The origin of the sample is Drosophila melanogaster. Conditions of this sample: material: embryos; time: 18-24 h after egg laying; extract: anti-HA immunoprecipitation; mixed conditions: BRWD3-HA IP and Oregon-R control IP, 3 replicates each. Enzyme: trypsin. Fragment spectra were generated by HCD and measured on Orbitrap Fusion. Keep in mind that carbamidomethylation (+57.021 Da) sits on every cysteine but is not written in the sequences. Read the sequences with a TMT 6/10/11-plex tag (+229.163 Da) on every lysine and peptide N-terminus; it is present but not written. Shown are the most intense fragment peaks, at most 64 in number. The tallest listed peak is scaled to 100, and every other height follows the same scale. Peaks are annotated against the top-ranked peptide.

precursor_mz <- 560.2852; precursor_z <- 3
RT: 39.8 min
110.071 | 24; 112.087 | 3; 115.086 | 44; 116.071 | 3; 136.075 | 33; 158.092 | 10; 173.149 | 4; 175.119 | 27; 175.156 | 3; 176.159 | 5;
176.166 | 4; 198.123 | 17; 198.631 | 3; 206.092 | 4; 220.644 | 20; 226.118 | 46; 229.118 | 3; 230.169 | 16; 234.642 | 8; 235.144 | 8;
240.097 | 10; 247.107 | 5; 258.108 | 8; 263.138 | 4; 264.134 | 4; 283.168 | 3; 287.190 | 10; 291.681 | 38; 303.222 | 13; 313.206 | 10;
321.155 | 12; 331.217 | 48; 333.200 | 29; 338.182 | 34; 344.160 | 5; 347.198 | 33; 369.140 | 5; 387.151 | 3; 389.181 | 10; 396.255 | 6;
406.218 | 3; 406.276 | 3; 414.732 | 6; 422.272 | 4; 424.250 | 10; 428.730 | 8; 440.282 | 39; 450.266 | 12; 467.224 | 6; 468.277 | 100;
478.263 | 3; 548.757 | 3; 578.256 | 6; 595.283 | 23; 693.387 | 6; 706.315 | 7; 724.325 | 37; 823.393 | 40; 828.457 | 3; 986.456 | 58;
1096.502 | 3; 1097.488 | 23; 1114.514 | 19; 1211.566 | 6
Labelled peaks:
mz,ion
175.119,y(1)
338.182,y(2)
467.224,y(3)
595.283,y(4)
724.325,y(5)
823.393,y(6)
986.456,y(7)
1114.514,y(8)
1211.566,y(9)
331.217,b(1)
468.277,b(2)
234.642,b(2)²⁺
283.168,b(3)²⁺
693.387,b(4)
347.198,b(4)²⁺
428.730,b(5)²⁺
478.263,b(6)²⁺
158.092,y(1)-NH3
321.155,y(2)-NH3
578.256,y(4)-NH3
706.315,y(5)-H2O
1096.502,y(8)-H2O
1097.488,y(8)-NH3
548.757,y(8)-H2O²⁺
450.266,b(2)-H2O
303.222,a(1)
440.282,a(2)
198.123,PQ-CO internal
226.118,PQ internal
229.118,VE internal
235.144,YV-CO internal
240.097,EQ-H2O internal
258.108,EQ internal
263.138,YV internal
369.140,EQE-H2O internal
387.151,EQE internal
389.181,PQY internal
110.071,immonium H
112.087,immonium R-NH3
136.075,immonium Y
230.169,cleaved tag
Interpretation: THPQYVEQEYR (0.99)
Modifications: only the fixed ones | Formula: C72[13C]4H112N19[15N]O23 | Calculated mass: 1677.8314 Da | Error: +1.4 ppm | Share of listed intensity explained: 78% | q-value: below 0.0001 | Order not fixed by the main ion series: none